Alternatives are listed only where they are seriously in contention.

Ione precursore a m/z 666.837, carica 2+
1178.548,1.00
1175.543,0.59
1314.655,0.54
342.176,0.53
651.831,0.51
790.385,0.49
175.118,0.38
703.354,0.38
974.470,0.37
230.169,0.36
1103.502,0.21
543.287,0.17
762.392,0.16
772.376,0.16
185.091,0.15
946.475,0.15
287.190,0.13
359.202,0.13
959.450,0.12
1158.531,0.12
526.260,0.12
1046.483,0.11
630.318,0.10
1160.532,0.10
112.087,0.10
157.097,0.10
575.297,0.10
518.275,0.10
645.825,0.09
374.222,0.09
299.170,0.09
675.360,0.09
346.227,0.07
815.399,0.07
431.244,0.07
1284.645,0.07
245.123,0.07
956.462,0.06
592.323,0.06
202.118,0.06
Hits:
1. [+229.1629]-GSGSGQSPSPSR (prob. 99%)
PTMs: a TMT 6/10/11-plex tag on the N-terminus | Formula: C50[13C]4H90N17[15N]O21 | Calculated mass: 1331.6632 Da | Intensity explained: 59% | Bonds covered: 9 of 11 | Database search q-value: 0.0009 | Protein match: Hornerin (HRNR, Q86YZ3) | Precursor neutral mass: 1331.659 Da | Peptide ends: one end was not made by the enzyme | Stretches of unproven order: P8-S9, P10-S11
Identified fragments:
1178.548,1.00 (?)
1175.543,0.59 (?)
1314.655,0.54 (?)
342.176,0.53 (y3-NH3)
651.831,0.51 (?)
790.385,0.49 (b7)
175.118,0.38 (y1)
703.354,0.38 (b6)
974.470,0.37 (b9)
230.169,0.36 (cleaved tag)
1103.502,0.21 (?)
543.287,0.17 (y5)
762.392,0.16 (a7)
772.376,0.16 (b7-H2O)
185.091,0.15 (internal SP)
946.475,0.15 (a9)
287.190,0.13 (b1)
359.202,0.13 (y3)
959.450,0.12 (y10)
1158.531,0.12 (?)
526.260,0.12 (y5-NH3)
1046.483,0.11 (y11)
630.318,0.10 (y6)
1160.532,0.10 (?)
112.087,0.10 (imm. R-NH3)
157.097,0.10 (internal SP-CO)
575.297,0.10 (b5)
518.275,0.10 (b4)
645.825,0.09 (?)
374.222,0.09 (b2)
299.170,0.09 (?)
675.360,0.09 (a6)
346.227,0.07 (a2)
815.399,0.07 (y8)
431.244,0.07 (b3)
1284.645,0.07 (?)
245.123,0.07 (y2-NH3)
956.462,0.06 (b9-H2O)
592.323,0.06 (?)
202.118,0.06 (?)

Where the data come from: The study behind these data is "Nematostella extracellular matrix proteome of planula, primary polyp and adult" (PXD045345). The analysed material came from Nematostella vectensis. Sample details: material: decellularized mesoglea (extracellular matrix). Enzyme: trypsin. The peptides were measured on Q Exactive.